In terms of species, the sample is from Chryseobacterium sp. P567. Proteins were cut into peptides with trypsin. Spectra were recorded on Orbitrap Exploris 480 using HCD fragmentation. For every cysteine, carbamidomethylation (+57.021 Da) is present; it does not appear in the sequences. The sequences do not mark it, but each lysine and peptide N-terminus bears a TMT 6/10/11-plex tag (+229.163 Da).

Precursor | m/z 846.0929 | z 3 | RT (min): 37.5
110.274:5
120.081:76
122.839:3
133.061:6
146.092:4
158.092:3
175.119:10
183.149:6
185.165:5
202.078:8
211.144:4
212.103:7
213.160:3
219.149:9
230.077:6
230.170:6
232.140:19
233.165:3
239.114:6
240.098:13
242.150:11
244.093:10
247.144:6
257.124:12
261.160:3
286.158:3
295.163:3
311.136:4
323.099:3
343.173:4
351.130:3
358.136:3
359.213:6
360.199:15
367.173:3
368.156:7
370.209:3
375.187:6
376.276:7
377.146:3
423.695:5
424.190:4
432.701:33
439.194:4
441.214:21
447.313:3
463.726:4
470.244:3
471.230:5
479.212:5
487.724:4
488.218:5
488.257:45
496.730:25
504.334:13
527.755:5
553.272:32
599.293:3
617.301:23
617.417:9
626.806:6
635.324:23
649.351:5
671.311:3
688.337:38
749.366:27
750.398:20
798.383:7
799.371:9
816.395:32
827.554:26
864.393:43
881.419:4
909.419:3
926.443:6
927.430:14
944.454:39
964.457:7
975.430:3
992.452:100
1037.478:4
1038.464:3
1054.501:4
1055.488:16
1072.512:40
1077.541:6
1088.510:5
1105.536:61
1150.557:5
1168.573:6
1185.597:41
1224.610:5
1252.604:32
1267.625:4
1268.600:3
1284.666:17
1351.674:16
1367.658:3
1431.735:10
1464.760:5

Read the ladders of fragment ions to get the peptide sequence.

Precursor neutral mass is 2535.257 Da (m/z 846.0929, charge state 3+).

Reading from the C-terminal end, the y series starts at water plus a proton (19.018):
y1 175.119: +156.101 = R
y2 232.140: +57.021 = G
y3 360.199: +128.059 = Q
y5 617.301: +257.102 = possibly A + W, or C(+57.02) + P, or E + Q
y6 688.337: +71.036 = A
y7 816.395: +128.058 = Q
y8 944.454: +128.059 = Q
y9 1072.512: +128.058 = Q
y10 1185.597: +113.085 = L/I
y11 1284.666: +99.069 = V
y12 1431.735: +147.069 = F
Last y -> MH+ (whole peptide): 1104.53 = an unresolved gap

b series, read from the N-terminus, starting from a proton (1.007):
b1 359.213: +358.206 = E with the terminal +229.16
b2 488.257: +129.044 = E
b3 635.324: +147.067 = F
b4 749.366: +114.042 = N
b5 864.393: +115.027 = D
b6 992.452: +128.059 = Q
b7 1105.536: +113.084 = L/I
b8 1252.604: +147.068 = F
b9 1351.674: +99.070 = V
b10 1464.760: +113.086 = L/I

Combined: EEFNDQLFVLQQQA[257.102]QGR. These steps give only the mass of each gap. Read L as L or I.

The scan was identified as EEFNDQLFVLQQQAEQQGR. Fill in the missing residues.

Gap 257.102 -> EQ (257.101)
Its calculated mass is 2535.256 Da, and the precursor gives 2535.257.

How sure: firm
Labelled peaks:
992.452 → b6+
120.081 → F immonium
1105.536 → b7+
488.257 → b2+
864.393 → b5+
1185.597 → y10+
1072.512 → y9+
944.454 → y8+
688.337 → y6+
1252.604 → b8+
816.395 → y7+
749.366 → b4+
635.324 → b3+
617.301 → y5+
232.140 → y2+
1284.666 → y11+
1351.674 → b9+
1055.488 → y9-NH3+
360.199 → y3+
927.430 → y8-NH3+
257.124 → int QQ
242.150 → int QL
244.093 → int DQ
175.119 → y1+
1431.735 → y12+
219.149 → int FV-CO
799.371 → y7-NH3+
964.457 → a6+
798.383 → y7-H2O+
230.077 → int ND
926.443 → y8-H2O+
1077.541 → a7+
1168.573 → y10-NH3+
230.170 → whole tag
359.213 → b1+
247.144 → int FV
527.755 → y9-H2O++
1464.760 → b10+
1088.510 → b7-NH3+
471.230 → y4-NH3+
1224.610 → a8+
185.165 → int VL-CO
1054.501 → y9-H2O+
463.726 → y8-H2O++
343.173 → y3-NH3+
261.160 → int LF
233.165 → int LF-CO
377.146 → int FND
370.209 → int LQQ
599.293 → y5-H2O+
158.092 → y1-NH3+
470.244 → b2-H2O+
975.430 → b6-NH3+
213.160 → int VL
671.311 → y6-NH3+
358.136 → int NDQ